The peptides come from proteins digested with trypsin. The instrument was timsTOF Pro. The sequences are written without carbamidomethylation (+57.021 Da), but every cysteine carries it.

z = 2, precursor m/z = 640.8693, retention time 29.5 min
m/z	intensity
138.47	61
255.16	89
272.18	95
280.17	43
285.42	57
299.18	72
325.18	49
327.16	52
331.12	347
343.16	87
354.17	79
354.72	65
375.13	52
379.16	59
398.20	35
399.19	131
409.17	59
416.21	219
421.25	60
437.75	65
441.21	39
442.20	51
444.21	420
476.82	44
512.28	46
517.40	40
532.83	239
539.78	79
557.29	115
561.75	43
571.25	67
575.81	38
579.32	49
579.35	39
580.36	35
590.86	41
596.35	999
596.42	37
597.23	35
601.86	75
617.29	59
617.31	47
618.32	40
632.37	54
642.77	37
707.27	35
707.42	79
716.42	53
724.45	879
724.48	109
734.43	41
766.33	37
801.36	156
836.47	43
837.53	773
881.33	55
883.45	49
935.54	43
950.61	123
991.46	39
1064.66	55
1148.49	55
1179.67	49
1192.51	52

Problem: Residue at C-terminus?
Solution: R, arginine.

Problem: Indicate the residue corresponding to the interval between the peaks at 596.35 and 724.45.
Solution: The residue mass of lysine (K) is 128.09, which matches the gap of 128.10.

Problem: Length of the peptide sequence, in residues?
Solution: It has 11 residues.

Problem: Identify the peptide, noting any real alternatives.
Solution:
1. TDNIIKPINPR [99%]

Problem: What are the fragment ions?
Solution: 331.12 (b3), 343.16 (internal DNI), 444.21 (b4), 532.83 (y9++), 557.29 (b5), 579.32 (y5-NH3), 596.35 (y5), 707.42 (y6-NH3), 724.45 (y6), 837.53 (y7), 950.61 (y8), 1064.66 (y9)

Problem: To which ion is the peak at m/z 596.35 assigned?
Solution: mz=596.35; ion=y5; description=the last 5 residues (PINPR), charge 1+

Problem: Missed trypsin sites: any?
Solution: Zero missed sites.

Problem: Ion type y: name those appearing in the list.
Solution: y5, y6, y7, y8 and y9.

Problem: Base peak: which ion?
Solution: You are looking at y5 at m/z 596.35, which corresponds to the last 5 residues (PINPR), charge 1+.